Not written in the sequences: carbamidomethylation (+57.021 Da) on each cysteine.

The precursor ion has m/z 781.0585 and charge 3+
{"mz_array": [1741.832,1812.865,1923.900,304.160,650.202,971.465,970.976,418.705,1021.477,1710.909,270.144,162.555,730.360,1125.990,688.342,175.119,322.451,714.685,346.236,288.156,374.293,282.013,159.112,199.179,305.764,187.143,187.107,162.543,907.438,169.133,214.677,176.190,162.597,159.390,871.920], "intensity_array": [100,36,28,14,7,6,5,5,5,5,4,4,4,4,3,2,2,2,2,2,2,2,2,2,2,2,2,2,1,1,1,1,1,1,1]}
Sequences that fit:
1. SVTIQAPGEPLLDAESTRGDER (90%)
PTMs: none
Calculated mass: 2340.1557 Da
Mass error: -0.9 ppm
Intensity explained: 73%
Cleavages seen: 7 of 21
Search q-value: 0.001
Precursor neutral mass: 2340.154 Da
Order not shown by the fragments: S1-V2, P7-D20
Fragment matches: [(175.119, "y1"), (304.160, "y2"), (1741.832, "y16"), (1812.865, "y17"), (970.976, "y18^2+"), (187.107, "b2"), (288.156, "b3"), (1923.900, "y18-NH3"), (270.144, "b3-H2O"), (159.112, "a2")]

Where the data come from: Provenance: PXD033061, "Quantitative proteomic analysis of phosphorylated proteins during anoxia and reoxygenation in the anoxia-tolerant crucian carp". Material from Carassius carassius was analysed. Recorded for this sample: material: brain; extract: phosphopeptides (TiO2 enrichment). Enzyme: trypsin. Data acquired on Q Exactive.